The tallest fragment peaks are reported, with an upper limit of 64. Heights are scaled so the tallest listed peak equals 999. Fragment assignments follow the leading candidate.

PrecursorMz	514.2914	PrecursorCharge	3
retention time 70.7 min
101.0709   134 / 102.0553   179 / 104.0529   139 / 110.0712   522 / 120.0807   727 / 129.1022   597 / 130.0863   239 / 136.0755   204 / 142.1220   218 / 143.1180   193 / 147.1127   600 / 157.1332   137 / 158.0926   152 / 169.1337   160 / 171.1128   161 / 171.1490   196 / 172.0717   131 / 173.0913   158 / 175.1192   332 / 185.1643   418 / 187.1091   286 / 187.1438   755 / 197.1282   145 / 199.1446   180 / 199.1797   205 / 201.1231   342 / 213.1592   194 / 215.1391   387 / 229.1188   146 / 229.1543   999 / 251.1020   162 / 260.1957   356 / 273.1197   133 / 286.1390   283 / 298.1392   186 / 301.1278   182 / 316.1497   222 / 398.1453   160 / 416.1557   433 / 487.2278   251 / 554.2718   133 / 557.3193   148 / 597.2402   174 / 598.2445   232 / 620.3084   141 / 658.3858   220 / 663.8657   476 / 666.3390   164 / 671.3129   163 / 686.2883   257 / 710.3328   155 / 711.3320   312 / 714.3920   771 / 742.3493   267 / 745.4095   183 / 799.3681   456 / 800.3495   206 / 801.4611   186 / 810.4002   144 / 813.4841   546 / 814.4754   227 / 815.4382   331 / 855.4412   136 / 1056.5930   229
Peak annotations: y1 +K (147.1127), y2 +L (260.1957), y3²⁺ +I (187.1438), y9 (1056.5930), y12²⁺ +GNV (663.8657), y13²⁺ +T (714.3920), b2 +IT (215.1391), y1-H2O (129.1022), y1-NH3 (130.0863), b2-H2O (197.1282), int TGN (273.1197)
Proposed peptides:
1) ITGNVDKPDDLILK: near certain, 99%
PTMs: none
Elemental formula: C68H117N17O23
Calculated monoisotopic mass: 1539.8508 Da
Explained intensity: 26%
Cleavages seen: 6 of 13
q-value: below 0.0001
Organism: Rhizobium johnstonii
Neutral mass: 1539.852 Da
Order not fixed by the main ion series: G3-V5, D6-L11

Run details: Peptides were produced with trypsin as the protease. Spectra were acquired by HCD fragmentation; the instrument was Orbitrap Exploris 480.